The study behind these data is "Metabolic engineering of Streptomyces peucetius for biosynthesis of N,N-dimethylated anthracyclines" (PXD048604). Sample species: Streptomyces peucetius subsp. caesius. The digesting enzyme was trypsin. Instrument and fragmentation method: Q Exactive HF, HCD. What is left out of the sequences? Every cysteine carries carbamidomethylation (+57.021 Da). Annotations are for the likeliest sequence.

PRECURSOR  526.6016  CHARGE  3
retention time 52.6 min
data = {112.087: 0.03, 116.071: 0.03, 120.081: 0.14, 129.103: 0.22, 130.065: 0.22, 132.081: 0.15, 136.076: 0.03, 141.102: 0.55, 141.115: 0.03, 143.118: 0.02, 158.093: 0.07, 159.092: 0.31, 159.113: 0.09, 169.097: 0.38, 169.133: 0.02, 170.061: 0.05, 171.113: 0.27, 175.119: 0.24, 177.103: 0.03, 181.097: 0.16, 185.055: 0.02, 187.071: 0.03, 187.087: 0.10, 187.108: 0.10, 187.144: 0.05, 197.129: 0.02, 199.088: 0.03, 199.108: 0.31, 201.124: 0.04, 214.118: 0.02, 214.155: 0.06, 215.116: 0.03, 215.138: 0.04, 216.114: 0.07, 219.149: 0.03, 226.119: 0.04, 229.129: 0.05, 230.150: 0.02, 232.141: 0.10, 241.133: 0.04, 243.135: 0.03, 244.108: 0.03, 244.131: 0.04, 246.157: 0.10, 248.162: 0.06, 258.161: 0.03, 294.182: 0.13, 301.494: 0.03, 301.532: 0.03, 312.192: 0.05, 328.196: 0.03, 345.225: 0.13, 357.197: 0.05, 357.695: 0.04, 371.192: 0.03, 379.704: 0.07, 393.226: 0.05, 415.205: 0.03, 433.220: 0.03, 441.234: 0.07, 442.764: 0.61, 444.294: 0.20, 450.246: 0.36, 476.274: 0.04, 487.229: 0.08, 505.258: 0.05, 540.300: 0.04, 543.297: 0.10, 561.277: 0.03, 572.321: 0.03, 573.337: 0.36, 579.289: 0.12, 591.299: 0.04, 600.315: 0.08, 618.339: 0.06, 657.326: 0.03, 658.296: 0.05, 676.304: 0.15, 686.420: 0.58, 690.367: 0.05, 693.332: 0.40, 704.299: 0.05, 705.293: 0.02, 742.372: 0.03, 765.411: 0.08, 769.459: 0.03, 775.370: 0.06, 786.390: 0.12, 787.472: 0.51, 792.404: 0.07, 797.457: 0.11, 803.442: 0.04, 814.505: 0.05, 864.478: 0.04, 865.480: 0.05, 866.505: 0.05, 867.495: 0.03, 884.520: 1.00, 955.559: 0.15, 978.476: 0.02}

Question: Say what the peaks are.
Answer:
693.33,y6
450.25,y4
159.09,imm W
175.12,y1
676.30,y6-NH3
120.08,imm F
579.29,y5
786.39,b6
246.16,y2
543.30,internal WKDI
487.23,b4
600.32,b5
158.09,y1-NH3
792.40,y7
216.11,a2
775.37,y7-NH3
393.23,y3
229.13,y2-NH3
433.22,y4-NH3
561.28,y5-H2O
244.11,b2
572.32,a5
112.09,imm R-NH3
978.48,y8

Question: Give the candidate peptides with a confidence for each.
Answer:
1. GWKDIWVNEGFAR | very high

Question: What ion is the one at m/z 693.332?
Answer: The signal at m/z 693.332 is annotated y6: the last 6 residues (NEGFAR), charge 1+.

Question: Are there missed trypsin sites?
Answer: 1 missed, following K3.